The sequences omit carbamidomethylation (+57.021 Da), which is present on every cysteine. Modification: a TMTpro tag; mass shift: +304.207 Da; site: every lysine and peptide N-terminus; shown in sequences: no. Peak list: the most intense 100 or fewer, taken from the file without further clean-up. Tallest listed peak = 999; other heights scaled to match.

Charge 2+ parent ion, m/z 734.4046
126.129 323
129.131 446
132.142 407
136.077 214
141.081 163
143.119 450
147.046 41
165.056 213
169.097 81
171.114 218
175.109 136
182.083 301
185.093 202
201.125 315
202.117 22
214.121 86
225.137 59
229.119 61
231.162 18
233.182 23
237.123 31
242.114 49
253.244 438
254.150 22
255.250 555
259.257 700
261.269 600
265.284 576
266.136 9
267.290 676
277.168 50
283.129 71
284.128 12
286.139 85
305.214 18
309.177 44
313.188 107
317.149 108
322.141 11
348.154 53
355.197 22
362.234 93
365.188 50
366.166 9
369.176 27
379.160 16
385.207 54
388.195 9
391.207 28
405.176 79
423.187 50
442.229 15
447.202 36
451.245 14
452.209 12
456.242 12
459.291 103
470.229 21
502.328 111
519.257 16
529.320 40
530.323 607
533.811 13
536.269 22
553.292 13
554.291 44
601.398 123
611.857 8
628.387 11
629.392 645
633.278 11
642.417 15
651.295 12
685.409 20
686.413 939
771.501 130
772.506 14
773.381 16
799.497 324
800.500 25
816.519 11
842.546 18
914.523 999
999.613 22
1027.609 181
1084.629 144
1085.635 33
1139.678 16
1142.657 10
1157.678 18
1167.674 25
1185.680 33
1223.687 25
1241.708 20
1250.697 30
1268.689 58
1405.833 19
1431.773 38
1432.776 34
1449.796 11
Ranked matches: {"GPAVGIDLGTTY": 0.99}
Modified residues: only the fixed ones; Precursor error: +0.3 ppm; Explained intensity: 55%; Cleavages seen: 11 of 11; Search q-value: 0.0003; Stretches of unproven order: none
Peak annotations: reporter ion 126.129 | reporter ion 129.131 | reporter ion 132.142 | Y immonium 136.077 | int(AV-CO) 143.119 | int(PA) 169.097 | int(AV) 171.114 | y1 182.083 | int(ID) 229.119 | y2 283.129 | int(GID) 286.139 | cleaved tag 305.214 | b1 362.234 | y3-H2O 366.166 | int(VGID) 385.207 | y4-H2O 423.187 | b2 459.291 | a3 502.328 | b3 530.323 | y5-H2O 536.269 | a4 601.398 | b4 629.392 | y6-H2O 651.295 | b5 686.413 | a6 771.501 | a6 13C 772.506 | b6 799.497 | b6 13C 800.500 | b7 914.523 | a8 999.613 | b8 1027.609 | b9 1084.629 | b9 13C 1085.635 | a10 1157.678 | b10-H2O 1167.674 | b10 1185.680

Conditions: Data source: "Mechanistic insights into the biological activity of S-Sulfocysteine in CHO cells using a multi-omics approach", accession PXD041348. Derived from Cricetulus griseus. The sample: run type: fraction series; strain: CHO-K1 GS; material: cells; extract: tryptic peptides, high pH reversed-phase fraction; fraction: fraction 2. Digestion enzyme: trypsin. The measurements were made on timsTOF Pro.